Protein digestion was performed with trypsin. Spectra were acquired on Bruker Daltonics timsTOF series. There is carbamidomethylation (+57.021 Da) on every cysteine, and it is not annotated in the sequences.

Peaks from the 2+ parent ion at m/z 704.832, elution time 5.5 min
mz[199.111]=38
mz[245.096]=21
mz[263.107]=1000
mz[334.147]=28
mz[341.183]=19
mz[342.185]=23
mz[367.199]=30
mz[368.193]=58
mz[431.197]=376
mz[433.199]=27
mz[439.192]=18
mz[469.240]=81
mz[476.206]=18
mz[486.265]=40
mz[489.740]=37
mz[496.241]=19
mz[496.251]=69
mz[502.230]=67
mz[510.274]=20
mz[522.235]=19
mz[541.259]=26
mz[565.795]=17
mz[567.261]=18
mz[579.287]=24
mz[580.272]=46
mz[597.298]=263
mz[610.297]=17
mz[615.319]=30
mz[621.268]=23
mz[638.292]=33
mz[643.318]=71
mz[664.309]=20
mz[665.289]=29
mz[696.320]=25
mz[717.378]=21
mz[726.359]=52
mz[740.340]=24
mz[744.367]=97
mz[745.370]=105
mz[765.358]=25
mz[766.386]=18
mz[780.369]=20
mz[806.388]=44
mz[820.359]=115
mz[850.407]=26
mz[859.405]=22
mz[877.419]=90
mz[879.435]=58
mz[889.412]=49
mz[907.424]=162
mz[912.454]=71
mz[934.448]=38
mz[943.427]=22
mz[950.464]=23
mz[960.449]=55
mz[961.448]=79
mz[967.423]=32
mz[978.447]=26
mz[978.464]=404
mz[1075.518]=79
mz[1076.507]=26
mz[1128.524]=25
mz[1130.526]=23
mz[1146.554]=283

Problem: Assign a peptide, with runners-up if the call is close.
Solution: TPAAQQFYAPAPM(ox) (prob. 95%) or TPAAQQFYAPAP(ox)M (prob. 5%)

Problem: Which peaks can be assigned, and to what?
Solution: 199.11 -> b2+, 245.10 -> y2-H2O+, 263.11 -> y2+, 334.15 -> y3+, 341.18 -> b4+, 367.20 -> y4-CH4SO+, 368.19 -> internal PAAQ, 431.20 -> y4+, 469.24 -> b5+, 496.25 -> internal PAAQQ, 502.23 -> y5+, 579.29 -> b6-H2O+, 580.27 -> b6-NH3+, 597.30 -> b6+, 643.32 -> internal PAAQQF, 665.29 -> y6+, 696.32 -> precursor-NH3++, 726.36 -> b7-H2O+, 744.37 -> b7+, 879.44 -> a8+, 889.41 -> b8-H2O+, 907.42 -> b8+, 960.45 -> b9-H2O+, 961.45 -> b9-NH3+, 978.46 -> b9+, 1075.52 -> b10+, 1146.55 -> b11+

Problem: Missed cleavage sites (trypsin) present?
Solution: Count: 0.